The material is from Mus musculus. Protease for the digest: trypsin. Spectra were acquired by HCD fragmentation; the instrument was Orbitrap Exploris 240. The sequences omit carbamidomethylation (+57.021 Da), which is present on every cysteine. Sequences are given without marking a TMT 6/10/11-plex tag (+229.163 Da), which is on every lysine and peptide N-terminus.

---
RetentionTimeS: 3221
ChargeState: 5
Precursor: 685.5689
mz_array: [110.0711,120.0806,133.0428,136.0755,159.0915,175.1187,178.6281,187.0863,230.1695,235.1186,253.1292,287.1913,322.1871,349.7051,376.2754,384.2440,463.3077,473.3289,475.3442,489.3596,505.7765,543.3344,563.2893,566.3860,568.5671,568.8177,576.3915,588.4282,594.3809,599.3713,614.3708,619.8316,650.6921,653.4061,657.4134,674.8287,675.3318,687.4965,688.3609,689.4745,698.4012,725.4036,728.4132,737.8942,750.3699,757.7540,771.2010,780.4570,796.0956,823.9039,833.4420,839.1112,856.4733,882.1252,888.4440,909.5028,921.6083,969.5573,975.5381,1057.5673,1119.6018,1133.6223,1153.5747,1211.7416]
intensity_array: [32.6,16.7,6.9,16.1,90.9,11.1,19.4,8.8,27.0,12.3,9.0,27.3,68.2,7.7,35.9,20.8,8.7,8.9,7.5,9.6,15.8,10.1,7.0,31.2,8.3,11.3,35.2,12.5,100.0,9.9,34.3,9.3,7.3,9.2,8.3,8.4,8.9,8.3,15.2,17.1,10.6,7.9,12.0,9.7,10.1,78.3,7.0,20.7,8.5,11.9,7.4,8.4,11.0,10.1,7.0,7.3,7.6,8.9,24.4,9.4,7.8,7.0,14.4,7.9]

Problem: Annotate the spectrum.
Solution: 110.07 -> immonium H, 120.08 -> immonium F, 159.09 -> immonium W, 175.12 -> y1, 230.17 -> whole tag, 287.19 -> b1, 322.19 -> y2, 384.24 -> b2, 505.78 -> y6++, 563.29 -> y7++, 566.39 -> a4, 594.38 -> b4, 619.83 -> y8++, 688.36 -> y9++, 698.40 -> int(PGAKD), 725.40 -> y15+++, 737.89 -> y10++, 757.75 -> y16+++, 780.46 -> b5, 796.10 -> y17+++, 839.11 -> y18+++, 882.13 -> y19+++, 909.50 -> b6, 1153.57 -> b8

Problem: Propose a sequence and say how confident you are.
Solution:
1. GPPLWEEDPGAKDVVHIDSEKDFR | very high, 99%